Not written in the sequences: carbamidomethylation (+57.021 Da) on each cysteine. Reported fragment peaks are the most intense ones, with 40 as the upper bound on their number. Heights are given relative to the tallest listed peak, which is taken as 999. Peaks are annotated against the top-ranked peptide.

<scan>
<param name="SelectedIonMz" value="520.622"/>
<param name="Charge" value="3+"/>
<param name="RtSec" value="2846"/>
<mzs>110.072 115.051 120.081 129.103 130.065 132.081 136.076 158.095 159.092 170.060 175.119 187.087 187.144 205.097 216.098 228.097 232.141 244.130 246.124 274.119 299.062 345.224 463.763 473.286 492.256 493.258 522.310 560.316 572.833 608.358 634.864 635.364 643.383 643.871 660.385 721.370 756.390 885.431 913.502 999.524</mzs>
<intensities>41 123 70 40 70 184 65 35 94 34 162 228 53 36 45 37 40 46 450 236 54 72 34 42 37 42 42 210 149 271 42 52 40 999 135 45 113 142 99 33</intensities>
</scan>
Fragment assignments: 120.081: imm. F, 158.095: y1-NH3+, 159.092: imm. W, 175.119: y1+, 244.130: int AAT, 246.124: a2+, 274.119: b2+, 522.310: y8++, 572.833: y9++, 608.358: y10++, 634.864: y11-H2O++, 635.364: y11-NH3++, 643.871: y11++, 660.385: y5+, 913.502: y7-NH3+
Leading candidate: SWAATINRPFQIR - very high, 99%
Molecular formula: C71H110N22O18
Monoisotopic mass: 1558.8368 Da
Intensity explained: 61%
Bond coverage: 6 of 12
Neutral mass: 1558.844 Da

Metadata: Digestion enzyme: trypsin. Fragmentation = HCD.